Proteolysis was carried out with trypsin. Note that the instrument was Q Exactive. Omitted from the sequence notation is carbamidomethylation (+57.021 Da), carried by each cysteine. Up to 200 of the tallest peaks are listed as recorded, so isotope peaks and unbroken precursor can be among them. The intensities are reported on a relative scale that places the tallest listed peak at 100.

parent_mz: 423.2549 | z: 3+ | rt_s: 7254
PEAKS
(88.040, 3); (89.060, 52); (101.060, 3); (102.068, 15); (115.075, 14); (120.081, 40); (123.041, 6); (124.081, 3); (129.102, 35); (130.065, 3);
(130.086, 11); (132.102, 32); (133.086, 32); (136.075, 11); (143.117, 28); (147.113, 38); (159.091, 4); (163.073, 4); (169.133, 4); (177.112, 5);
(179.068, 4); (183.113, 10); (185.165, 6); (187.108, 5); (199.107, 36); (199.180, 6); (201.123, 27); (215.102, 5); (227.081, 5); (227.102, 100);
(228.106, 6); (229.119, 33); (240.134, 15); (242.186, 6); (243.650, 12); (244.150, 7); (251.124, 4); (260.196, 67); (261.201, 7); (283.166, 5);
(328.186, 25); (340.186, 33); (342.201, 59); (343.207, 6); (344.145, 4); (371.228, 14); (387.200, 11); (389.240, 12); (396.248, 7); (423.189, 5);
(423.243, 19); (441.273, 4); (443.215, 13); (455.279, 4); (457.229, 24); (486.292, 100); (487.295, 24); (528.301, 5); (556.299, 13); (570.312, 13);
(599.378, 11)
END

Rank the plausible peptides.
LDILDVLPEIK (secure, 99%)

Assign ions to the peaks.
| m/z | ion |
|---|---|
| 486.292 | y4 |
| 260.196 | y2 |
| 342.201 | b3 |
| 147.113 | y1 |
| 129.102 | y1-H2O |
| 340.186 | int. LPE |
| 229.119 | b2 |
| 201.123 | a2 |
| 328.186 | int. LDV |
| 457.229 | int. DILD |
| 487.295 | y4 isotope |
| 371.228 | y3-H2O |
| 570.312 | b5 |
| 389.240 | y3 |
| 243.650 | y4 2+ |
| 599.378 | y5 |
| 130.086 | y1-NH3 |
| 261.201 | y2 isotope |
| 244.150 | y4 2+ isotope |
| 242.186 | y2-H2O |
| 343.207 | b3 isotope |
| 441.273 | int. ILDV |
| 88.040 | imm. D |

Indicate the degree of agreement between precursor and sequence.
Taking 423.2551 as the calculated m/z, the error equals -0.5 ppm.